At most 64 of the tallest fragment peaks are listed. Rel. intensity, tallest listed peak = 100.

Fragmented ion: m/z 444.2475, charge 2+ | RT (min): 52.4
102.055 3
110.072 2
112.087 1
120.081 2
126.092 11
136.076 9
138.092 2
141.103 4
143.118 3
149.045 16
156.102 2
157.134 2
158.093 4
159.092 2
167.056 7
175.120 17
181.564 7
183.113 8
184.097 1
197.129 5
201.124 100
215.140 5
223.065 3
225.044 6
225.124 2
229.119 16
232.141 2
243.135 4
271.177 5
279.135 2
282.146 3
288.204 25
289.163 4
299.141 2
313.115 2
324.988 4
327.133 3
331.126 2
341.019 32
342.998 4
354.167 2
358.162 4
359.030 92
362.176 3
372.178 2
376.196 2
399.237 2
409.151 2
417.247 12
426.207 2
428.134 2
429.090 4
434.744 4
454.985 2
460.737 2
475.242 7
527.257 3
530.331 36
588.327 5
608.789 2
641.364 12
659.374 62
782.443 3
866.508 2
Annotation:
m/z 201.124: a(2)
m/z 659.374: y(5)
m/z 530.331: y(4)
m/z 288.204: y(2)
m/z 175.120: y(1)
m/z 229.119: b(2)
m/z 417.247: y(3)
m/z 641.364: y(5)-H2O
m/z 271.177: y(2)-NH3
m/z 215.140: internal LE-CO
m/z 243.135: internal LE
m/z 358.162: b(3)
m/z 158.093: y(1)-NH3
m/z 102.055: immonium E
m/z 225.124: internal LE-H2O
m/z 372.178: internal ELE
m/z 399.237: y(3)-H2O
m/z 354.167: internal ELE-H2O
m/z 112.087: immonium R-NH3
Best candidate: DLELELR - fairly high
Mass error: +5.0 ppm
Share of listed intensity explained: 52%
Bonds covered: 5 of 6
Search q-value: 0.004
From protein: ISWI one complex protein 2 (IOC2, Q12072)
Protein's organism: Saccharomyces cerevisiae
Order not shown by the fragments: D1-L2

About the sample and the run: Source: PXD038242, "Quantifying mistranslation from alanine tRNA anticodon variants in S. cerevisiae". Sample species: Saccharomyces cerevisiae. The sample: material: cells; medium: medium lacking leucine and uracil. Proteins were cut into peptides with trypsin. Mass spectrometer Orbitrap Eclipse, fragmentation HCD.